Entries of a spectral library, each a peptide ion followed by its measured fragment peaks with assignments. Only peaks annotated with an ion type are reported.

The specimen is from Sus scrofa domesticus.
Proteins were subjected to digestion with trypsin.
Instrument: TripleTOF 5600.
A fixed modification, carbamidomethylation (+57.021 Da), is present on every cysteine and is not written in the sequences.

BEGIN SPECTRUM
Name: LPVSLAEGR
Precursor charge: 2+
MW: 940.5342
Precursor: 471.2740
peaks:
169.134 = 756 (int PV-CO)
183.148 = 500 (a2)
197.129 = 729 (int PV)
211.145 = 1296 (b2)
232.141 = 558 (y2)
284.161 = 348 (int PVS)
310.214 = 808 (b3)
361.183 = 443 (y3)
379.235 = 353 (b4-H2O)
397.249 = 362 (b4)
405.729 = 226 (y8-H2O²⁺)
414.734 = 5586 (y8²⁺)
432.223 = 2068 (y4)
482.335 = 309 (a5)
492.319 = 157 (b5-H2O)
510.325 = 196 (b5)
545.303 = 1531 (y5)
614.333 = 157 (y6-H2O)
632.336 = 10000 (y6)
710.404 = 277 (b7)
713.389 = 157 (y7-H2O)
731.405 = 6841 (y7)
828.461 = 3093 (y8)
END SPECTRUM
Conf.: firm

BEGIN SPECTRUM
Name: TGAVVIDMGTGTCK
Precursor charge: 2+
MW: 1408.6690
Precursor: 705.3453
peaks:
131.083 = 432 (a2)
159.076 = 1531 (b2)
230.115 = 5967 (b3)
307.147 = 778 (y2)
329.182 = 4541 (b4)
408.191 = 692 (y3)
410.241 = 864 (b5-H2O)
428.253 = 2117 (b5)
447.206 = 437 (y4-H2O)
465.215 = 1685 (y4)
566.266 = 1040 (y5)
623.279 = 2371 (y6)
696.345 = 432 (parent-H2O²⁺)
754.323 = 2438 (y7)
869.354 = 6201 (y8)
964.424 = 948 (y9-H2O)
982.437 = 10000 (y9)
1063.482 = 1025 (y10-H2O)
1081.508 = 8613 (y10)
1180.565 = 1558 (y11)
END SPECTRUM
Conf.: good